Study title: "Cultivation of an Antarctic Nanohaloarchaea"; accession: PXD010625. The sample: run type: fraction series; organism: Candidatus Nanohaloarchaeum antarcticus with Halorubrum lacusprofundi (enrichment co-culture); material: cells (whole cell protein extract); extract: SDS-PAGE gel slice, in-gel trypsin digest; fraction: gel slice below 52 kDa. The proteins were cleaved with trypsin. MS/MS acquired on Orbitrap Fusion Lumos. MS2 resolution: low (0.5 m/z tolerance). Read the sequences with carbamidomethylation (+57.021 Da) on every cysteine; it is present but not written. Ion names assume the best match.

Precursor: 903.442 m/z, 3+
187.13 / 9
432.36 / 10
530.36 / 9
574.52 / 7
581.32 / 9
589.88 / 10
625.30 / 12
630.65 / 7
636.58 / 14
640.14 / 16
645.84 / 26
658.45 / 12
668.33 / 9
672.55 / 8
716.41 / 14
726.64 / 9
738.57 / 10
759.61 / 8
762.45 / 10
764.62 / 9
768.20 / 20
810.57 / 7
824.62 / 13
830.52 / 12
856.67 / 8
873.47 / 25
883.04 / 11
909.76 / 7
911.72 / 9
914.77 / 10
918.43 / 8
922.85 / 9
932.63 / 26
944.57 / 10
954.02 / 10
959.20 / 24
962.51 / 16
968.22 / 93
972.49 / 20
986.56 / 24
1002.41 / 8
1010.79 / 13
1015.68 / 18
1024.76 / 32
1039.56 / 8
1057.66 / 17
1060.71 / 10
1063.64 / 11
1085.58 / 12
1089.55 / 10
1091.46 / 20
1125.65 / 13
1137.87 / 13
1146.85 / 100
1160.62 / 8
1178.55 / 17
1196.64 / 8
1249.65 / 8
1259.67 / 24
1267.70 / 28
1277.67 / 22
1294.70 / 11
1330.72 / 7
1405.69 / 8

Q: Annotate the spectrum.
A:
  432.36 b8^2
  589.88 b11^2
  625.30 b6
  645.84 b18^3
  716.41 y13^2
  726.64 b20^3
  738.57 y20^3
  762.45 b7
  768.20 b14^2
  824.62 b15^2
  932.63 b17^2
  944.57 b9-H2O
  959.20 b18-H2O^2
  962.51 b9
  968.22 b18^2
  1015.68 b19-H2O^2
  1024.76 b19^2
  1091.46 b10
  1146.85 b21^2
  1160.62 b11-H2O
  1178.55 b11
  1277.67 b12
  1405.69 b13

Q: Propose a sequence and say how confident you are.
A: {"IGHMGEHTVESVKELTDAIEDVADL": 0.99}